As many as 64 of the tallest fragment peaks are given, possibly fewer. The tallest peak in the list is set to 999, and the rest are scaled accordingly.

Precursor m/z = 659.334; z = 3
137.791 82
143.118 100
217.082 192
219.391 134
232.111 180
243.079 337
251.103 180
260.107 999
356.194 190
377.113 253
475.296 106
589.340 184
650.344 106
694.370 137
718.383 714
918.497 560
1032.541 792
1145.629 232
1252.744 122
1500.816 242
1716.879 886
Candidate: VC[Carbamidomethyl]SELGANLNTVENTARK (0.99)
Modified residues: carbamidomethylation on C2
Formula: C80H138N26O30S
Theoretical neutral mass: 1974.9793 Da
Intensity explained: 84%
Bonds covered: 9 of 17
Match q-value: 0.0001
Order not fixed by the main ion series: V1-C2, S3-E4, G6-N8, T11-V12, T15-K18
Fragment assignments:
475.296: y4
589.340: y5
718.383: y6
918.497: y8
1032.541: y9
1145.629: y10
694.370: y13^2
1500.816: y14
1716.879: y16
260.107: b2
232.111: a2
217.082: internal SE
356.194: internal LGAN
377.113: internal C[Carbamidomethyl]SE

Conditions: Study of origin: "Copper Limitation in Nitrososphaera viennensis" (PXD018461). Derived from Nitrososphaera viennensis EN76. Experimental condition: strain: EN76; material: cells; treatment: copper limitation (TETA chelator); time: 13 days; extract: TRIzol protein extract. Proteins were proteolysed with trypsin. The experiment used Q Exactive Plus as its mass spectrometer. Charge deconvolution was applied to those fragments whose charge was readable.